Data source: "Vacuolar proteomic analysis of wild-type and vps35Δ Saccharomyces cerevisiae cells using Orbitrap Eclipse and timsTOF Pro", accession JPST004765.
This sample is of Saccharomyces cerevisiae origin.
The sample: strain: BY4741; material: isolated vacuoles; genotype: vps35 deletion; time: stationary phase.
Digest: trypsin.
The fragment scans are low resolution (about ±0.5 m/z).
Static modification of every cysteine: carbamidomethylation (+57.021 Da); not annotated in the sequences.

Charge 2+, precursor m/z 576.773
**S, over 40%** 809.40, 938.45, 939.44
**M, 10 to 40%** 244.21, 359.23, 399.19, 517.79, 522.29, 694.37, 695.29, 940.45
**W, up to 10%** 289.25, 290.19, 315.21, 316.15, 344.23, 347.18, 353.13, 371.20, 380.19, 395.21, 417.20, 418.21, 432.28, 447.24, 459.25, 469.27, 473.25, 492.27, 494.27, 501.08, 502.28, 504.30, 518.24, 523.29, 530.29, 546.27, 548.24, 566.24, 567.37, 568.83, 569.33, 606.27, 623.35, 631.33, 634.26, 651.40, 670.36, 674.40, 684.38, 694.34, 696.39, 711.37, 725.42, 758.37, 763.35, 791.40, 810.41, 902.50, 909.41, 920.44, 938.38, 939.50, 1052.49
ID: TIEDATYDPK, high
Mods: none; Elemental formula: C50H77N11O20; Backbone bonds with an ion: 7 of 9; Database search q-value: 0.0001; Protein match: Uncharacterized transporter YHL008C (YHL008C, P38750); Measured neutral mass: 1151.531 Da
Peak assignments: 244.21 is y2; 316.15 is a3; 344.23 is b3; 359.23 is y3; 459.25 is b4; 504.30 is y4-H2O; 522.29 is y4; 523.29 is y4 iso1; 530.29 is b5; 606.27 is y5-NH3; 623.35 is y5; 631.33 is b6; 694.37 is y6; 791.40 is y7-H2O; 809.40 is y7; 810.41 is y7 iso1; 909.41 is b8; 920.44 is y8-H2O; 938.45 is y8; 939.44 is y8 iso1